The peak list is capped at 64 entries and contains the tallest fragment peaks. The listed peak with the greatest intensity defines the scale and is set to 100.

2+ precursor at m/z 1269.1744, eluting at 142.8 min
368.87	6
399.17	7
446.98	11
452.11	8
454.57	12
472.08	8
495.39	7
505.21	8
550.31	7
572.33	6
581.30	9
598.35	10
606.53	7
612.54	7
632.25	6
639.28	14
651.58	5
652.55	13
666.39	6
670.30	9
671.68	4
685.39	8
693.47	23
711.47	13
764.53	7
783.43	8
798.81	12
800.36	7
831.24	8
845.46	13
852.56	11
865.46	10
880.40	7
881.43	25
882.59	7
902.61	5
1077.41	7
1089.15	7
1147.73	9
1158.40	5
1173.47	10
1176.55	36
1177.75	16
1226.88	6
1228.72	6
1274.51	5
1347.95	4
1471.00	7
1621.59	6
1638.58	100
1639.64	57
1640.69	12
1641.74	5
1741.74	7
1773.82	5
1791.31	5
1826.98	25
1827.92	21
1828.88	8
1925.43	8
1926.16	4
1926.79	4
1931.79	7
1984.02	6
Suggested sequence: TGGVLALVSTPSYDPNLFVDGISSK
Probability: 0.90
Modified residues: none | Share of listed intensity explained: 51% | Bonds covered: 7 of 24 | Source protein: Peptidoglycan D,D-transpeptidase MrdA (mrdA, P0AD67) | Location: 280-304 | Taxon: Escherichia coli | Order not fixed by the main ion series: T1-L7, P11-D14, P15-L17, F18-V19, D20-K25
What each peak is: y6 = 606.53 | b7 = 612.54 | b8-H2O = 693.47 | b8 = 711.47 | b9 = 798.81 | y8 = 852.56 | b10-H2O = 881.43 | b10-H2O isotope = 882.59 | y11 = 1176.55 | y11 isotope = 1177.75 | b13-H2O = 1228.72 | y15 = 1638.58 | y15 isotope = 1639.64 | y17 = 1826.98 | y17 isotope = 1827.92 | y18 = 1926.16

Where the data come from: The sample comes from Escherichia coli. Experimental condition: material: cells. The proteins had been digested by trypsin. Acquired on LTQ Orbitrap Elite with CID. MS2 resolution: low (0.5 m/z tolerance).